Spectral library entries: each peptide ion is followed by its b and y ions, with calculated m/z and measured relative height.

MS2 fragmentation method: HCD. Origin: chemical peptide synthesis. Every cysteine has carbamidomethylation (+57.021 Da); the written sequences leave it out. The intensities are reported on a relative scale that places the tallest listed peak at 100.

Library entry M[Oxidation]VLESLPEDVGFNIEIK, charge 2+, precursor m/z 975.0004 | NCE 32
  147.113,"3" y1
  247.111,"68" b2
  260.197,"8" y2
  360.195,"64" b3
  389.239,"7" y3
  489.238,"21" b4
  502.324,"3" y4
  576.270,"14" b5
  616.366,"16" y5
  630.827,"5" y11^2
  763.435,"7" y6
  820.456,"24" y7
  919.525,"18" y8
  1034.552,"9" y9
  1163.594,"2" y10
  1260.647,"100" y11
  1373.731,"7" y12
  1460.763,"12" y13
  1589.806,"6" y14

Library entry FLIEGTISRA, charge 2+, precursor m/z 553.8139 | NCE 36
  246.156,"2" y2
  261.160,"55" b2
  333.188,"8" y3
  374.244,"3" b3
  446.272,"8" y4
  547.320,"9" y5
  560.308,"1" b5
  604.341,"83" y6
  733.384,"100" y7
  846.468,"86" y8
  959.552,"8" y9

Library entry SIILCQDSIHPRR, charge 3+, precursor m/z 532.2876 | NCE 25
  175.119,"1" y1
  201.123,"21" b2
  314.207,"9" b3
  383.228,"3" y6^2
  427.292,"1" b4
  440.741,"2" y7^2
  504.770,"6" y8^2
  584.786,"47" y9^2
  641.328,"67" y10^2
  697.870,"100" y11^2

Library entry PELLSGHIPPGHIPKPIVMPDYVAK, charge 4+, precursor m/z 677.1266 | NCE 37
  147.113,"29" y1
  218.150,"42" y2
  227.103,"76" b2
  317.218,"17" y3
  340.187,"42" b3
  346.684,"6" y6^2
  367.695,"78" b7^2
  424.237,"8" b8^2
  453.271,"9" b4
  472.764,"3" b9^2
  480.282,"45" y4
  540.303,"5" b5
  566.807,"5" y10^2
  595.309,"8" y5
  597.324,"27" b6
  618.330,"7" b12^2
  620.346,"5" y17^3
  630.855,"2" y11^2
  674.872,"5" b13^2
  692.361,"100" y6
  723.399,"4" b14^2
  734.383,"100" b7
  823.402,"40" y7
  847.467,"32" b8
  922.470,"44" y8
  930.016,"27" y17^2
  1035.554,"10" y9
  1098.594,"4" b11
  1132.607,"38" y10
  1260.702,"4" y11
  1348.737,"3" b13
  1357.755,"29" y12

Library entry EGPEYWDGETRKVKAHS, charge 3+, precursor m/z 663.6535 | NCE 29
  187.071,"2" b2
  243.109,"11" y2
  284.124,"5" b3
  314.146,"6" y3
  413.167,"3" b4
  442.241,"3" y4
  463.780,"9" y8^2
  528.301,"1" y9^2
  541.309,"1" y5
  556.812,"35" y10^2
  576.230,"2" b5
  614.326,"40" y11^2
  707.365,"100" y12^2
  788.897,"55" y13^2
  853.418,"14" y14^2
  901.945,"6" y15^2
  930.455,"3" y16^2

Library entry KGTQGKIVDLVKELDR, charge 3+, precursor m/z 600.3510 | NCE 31
  175.119,"9" y1
  186.124,"1" b2
  330.687,"4" y5^2
  380.222,"2" y6^2
  403.230,"3" y3
  406.753,"1" b8^2
  436.764,"5" y7^2
  464.267,"4" b9^2
  494.277,"2" y8^2
  520.809,"4" b10^2
  532.273,"9" y4
  543.811,"2" y9^2
  570.343,"2" b11^2
  600.346,"100" b6
  660.367,"13" y5
  692.912,"2" y12^2
  713.430,"1" b7
  759.436,"5" y6
  807.465,"2" y14^2
  812.499,"1" b8
  812.967,"1" b15^2
  835.975,"4" y15^2
  872.520,"2" y7
  927.526,"2" b9
  987.547,"3" y8
  1086.615,"1" y9
  1139.678,"1" b11